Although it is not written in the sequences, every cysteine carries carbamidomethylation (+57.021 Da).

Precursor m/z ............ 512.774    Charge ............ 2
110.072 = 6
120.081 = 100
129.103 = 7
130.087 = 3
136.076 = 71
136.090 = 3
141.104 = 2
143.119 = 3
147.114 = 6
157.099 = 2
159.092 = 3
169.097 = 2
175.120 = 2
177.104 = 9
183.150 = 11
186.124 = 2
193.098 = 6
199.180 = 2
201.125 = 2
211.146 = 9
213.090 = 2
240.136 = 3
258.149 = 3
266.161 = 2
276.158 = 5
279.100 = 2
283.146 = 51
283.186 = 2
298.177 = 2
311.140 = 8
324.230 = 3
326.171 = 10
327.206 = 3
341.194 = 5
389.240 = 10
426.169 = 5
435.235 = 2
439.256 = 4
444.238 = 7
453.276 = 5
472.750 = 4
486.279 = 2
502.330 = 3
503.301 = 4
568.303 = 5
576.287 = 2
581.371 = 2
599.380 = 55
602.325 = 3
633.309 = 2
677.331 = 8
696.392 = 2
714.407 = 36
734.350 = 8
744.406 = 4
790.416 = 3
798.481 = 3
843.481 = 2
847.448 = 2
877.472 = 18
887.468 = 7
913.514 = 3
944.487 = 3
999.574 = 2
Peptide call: FYDPLLEK (almost certain, 99%)
Chemical formula: C50H73N9O14 | Calculated monoisotopic mass: 1023.5277 Da | Bonds covered: 7 of 7 | Protein's organism: Methylocapsa palsarum | Observed mass: 1023.533 Da | Residues the ladder does not order: none
Identified fragments: {"y1 +K": 147.114, "y2 +E": 276.158, "y3 +L": 389.240, "y4 +L": 502.330, "y5 +P": 599.380, "y6 +D": 714.407, "y7 +Y": 877.472, "b2 +FY": 311.140, "b3 +D": 426.169, "y1-H2O": 129.103, "y1-NH3": 130.087, "y2-H2O": 258.149, "y5-H2O": 581.371, "y6-H2O": 696.392, "a2": 283.146, "internal PL-CO": 183.150, "internal PL": 211.146, "internal DP": 213.090, "internal YD": 279.100, "internal PLL": 324.230, "internal DPL": 326.171, "internal DPLL": 439.256, "internal PLLE": 453.276, "immonium F": 120.081, "immonium Y": 136.076}

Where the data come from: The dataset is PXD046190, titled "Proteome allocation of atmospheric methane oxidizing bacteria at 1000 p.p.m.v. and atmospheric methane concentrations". Species in the dataset: Methylocystis rosea SV97 and Methylocapsa palsarum. The study asks how atmospheric methane-oxidizing bacteria adjust their proteome to grow on air. Filter cultures of three strains (Methylocapsa gorgona MG08, Methylocystis rosea SV97, Methylocapsa palsarum NE2) were grown on air (~1.9 p.p.m.v. CH4) for seven months or on ~1000 p.p.m.v. CH4 in air for two weeks. Their proteomes were compared by label-free LC-MS/MS. Recorded for this sample: strain: MG08; material: cells from filter culture. Digestion: trypsin. Spectra from Orbitrap Exploris 480, fragmentation method HCD.